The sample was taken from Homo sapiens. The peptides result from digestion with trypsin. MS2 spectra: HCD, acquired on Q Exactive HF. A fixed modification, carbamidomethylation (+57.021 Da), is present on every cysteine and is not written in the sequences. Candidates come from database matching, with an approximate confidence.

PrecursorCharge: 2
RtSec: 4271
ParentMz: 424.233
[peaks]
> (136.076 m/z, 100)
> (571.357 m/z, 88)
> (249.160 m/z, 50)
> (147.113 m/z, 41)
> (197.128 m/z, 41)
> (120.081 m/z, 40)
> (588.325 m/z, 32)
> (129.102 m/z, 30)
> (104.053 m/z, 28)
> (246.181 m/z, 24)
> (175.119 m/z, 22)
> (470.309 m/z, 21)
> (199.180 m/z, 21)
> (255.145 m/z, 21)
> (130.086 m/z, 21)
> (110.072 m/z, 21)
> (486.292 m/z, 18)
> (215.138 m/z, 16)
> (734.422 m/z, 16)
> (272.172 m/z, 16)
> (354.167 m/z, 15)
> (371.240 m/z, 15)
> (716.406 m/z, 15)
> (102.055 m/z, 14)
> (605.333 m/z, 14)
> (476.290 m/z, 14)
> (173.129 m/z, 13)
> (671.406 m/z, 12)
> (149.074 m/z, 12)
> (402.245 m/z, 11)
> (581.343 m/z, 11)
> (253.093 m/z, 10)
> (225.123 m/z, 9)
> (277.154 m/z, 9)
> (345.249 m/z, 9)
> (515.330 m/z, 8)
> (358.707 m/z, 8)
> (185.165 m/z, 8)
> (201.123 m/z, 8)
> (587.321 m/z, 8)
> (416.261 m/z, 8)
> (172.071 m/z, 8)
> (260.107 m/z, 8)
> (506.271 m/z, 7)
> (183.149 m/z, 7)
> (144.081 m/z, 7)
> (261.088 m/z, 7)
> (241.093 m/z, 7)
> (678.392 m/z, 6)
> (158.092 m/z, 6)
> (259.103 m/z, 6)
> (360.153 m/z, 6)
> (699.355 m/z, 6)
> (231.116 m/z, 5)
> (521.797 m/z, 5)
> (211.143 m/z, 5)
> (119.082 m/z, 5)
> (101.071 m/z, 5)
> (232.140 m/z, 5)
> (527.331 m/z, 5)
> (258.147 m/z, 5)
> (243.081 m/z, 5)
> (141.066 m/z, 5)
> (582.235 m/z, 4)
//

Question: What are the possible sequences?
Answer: ELEMVVK
Est. probability: 99%

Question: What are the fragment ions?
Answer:
- 102.055: a1
- 104.053: imm(M)
- 129.102: y1-H2O
- 130.086: y1-NH3
- 147.113: y1
- 215.138: a2
- 225.123: b2-H2O
- 246.181: y2
- 345.249: y3
- 354.167: b3-H2O
- 476.290: y4
- 587.321: y5-H2O
- 605.333: y5
Probably mixed in: LYTVVPR/2 at m/z 424.26, with y1 175.119, y2 272.172, b2 277.154, y3 371.240, y4 470.309, y5 571.357, y6 734.422